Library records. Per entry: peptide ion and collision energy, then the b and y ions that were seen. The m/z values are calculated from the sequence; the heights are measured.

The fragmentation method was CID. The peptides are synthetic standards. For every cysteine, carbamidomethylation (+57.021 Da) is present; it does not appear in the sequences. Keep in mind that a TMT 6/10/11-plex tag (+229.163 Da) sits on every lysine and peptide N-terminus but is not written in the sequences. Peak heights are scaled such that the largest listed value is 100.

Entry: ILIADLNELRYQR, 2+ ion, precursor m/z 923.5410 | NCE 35
<peaks>
343.254   12 b1+
456.338   19 b2+
466.241   5 y3+
546.301   8 y8++
569.422   17 b3+
622.342   2 y4+
639.333   2 y10++
640.460   8 b4+
690.924   4 b10++
695.875   1 y11++
735.426   14 y5+
752.418   4 y12++
755.486   100 b5+
772.456   2 b11++
836.485   17 b12++
864.469   4 y6+
868.570   3 b6+
978.512   1 y7+
982.613   6 b7+
1091.596   73 y8+
1111.656   13 b8+
1206.623   5 y9+
1224.740   3 b9+
1277.660   6 y10+
1380.841   3 b10+
1390.744   3 y11+
1503.828   4 y12+
1543.905   2 b11+
1671.963   11 b12+
</peaks>

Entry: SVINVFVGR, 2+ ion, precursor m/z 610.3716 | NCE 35
<peaks>
175.119   6 y1+
232.140   5 y2+
289.176   11 y5++
317.202   33 b1+
331.209   8 y3+
416.271   36 b2+
478.277   16 y4+
529.355   31 b3+
577.346   14 y5+
643.398   77 b4+
691.389   39 y6+
742.466   100 b5+
804.473   64 y7+
889.534   80 b6+
903.541   46 y8+
988.603   40 b7+
1045.624   32 b8+
</peaks>

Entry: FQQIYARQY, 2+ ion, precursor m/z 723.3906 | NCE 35
<peaks>
310.140   1 y2+
377.239   19 b1+
466.241   5 y3+
505.297   20 b2+
537.278   12 y4+
568.824   100 b7++
632.854   31 b8++
633.356   70 b3+
700.341   31 y5+
746.440   47 b4+
813.425   16 y6+
909.503   42 b5+
941.484   19 y7+
980.540   30 b6+
1069.542   32 y8+
1136.641   3 b7+
</peaks>

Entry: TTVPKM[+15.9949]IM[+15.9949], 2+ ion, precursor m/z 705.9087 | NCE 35
<peaks>
331.218   16 b1+
432.266   25 b2+
440.745   3 y5++
493.326   11 b5++
531.334   77 b3+
566.844   30 b6++
623.386   100 b7++
628.387   11 b4+
880.483   75 y5+
979.552   8 y6+
985.645   3 b5+
1080.599   15 y7+
1132.680   2 b6+
</peaks>

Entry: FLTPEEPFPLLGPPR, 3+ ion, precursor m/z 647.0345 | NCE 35
<peaks>
375.237   67 y7++
426.246   67 y4+
497.298   100 y9++
591.370   33 b3+
749.467   100 y7+
946.508   100 b6+
</peaks>

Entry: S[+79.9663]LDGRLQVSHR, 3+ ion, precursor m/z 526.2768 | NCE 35
<peaks>
175.119   3 y1+
397.169   1 b1+
399.210   1 y3+
419.705   2 b5++
476.247   1 b6++
476.775   100 y8++
498.278   2 y4+
534.289   1 y9++
590.831   3 y10++
625.280   19 b3+
626.337   6 y5+
701.856   3 b10++
739.421   3 y6+
</peaks>